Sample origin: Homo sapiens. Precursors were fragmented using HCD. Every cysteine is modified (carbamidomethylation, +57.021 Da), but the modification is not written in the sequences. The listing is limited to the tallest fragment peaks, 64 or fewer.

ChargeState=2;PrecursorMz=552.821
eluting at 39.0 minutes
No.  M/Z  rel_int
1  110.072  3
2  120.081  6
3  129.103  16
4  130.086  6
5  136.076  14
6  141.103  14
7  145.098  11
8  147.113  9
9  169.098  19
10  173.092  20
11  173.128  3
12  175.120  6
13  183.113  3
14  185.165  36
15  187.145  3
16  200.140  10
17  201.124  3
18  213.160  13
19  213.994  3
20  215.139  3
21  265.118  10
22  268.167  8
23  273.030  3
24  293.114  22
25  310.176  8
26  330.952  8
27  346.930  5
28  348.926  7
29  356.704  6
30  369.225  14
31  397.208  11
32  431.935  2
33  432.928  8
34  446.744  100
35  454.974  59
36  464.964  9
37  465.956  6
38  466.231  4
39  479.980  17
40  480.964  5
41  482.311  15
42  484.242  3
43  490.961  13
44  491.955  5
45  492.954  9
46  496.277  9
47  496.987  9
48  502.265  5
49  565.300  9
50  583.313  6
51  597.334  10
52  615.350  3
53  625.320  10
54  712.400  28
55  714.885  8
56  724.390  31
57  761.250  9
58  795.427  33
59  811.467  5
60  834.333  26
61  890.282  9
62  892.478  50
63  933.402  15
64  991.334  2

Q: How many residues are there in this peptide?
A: Length: 10 residues.

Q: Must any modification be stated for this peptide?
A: Negative.

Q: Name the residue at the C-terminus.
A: That is lysine (K).

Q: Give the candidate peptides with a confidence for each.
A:
- IVPAVESVYK: 0.99

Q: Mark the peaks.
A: 446.744 = y8++, 892.478 = y8, 185.165 = a2, 795.427 = y7, 724.390 = y6, 129.103 = y1-H2O, 136.076 = Imm-Y, 213.160 = b2, 397.208 = internal PAVE, 625.320 = y5, 496.277 = y4, 147.113 = y1, 268.167 = internal VPA, 310.176 = y2, 583.313 = internal PAVESV, 130.086 = y1-NH3, 484.242 = internal PAVES

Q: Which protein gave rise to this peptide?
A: S-adenosylmethionine sensor upstream of mTORC1 (SAMTOR, Q1RMZ1), residues 191 to 200.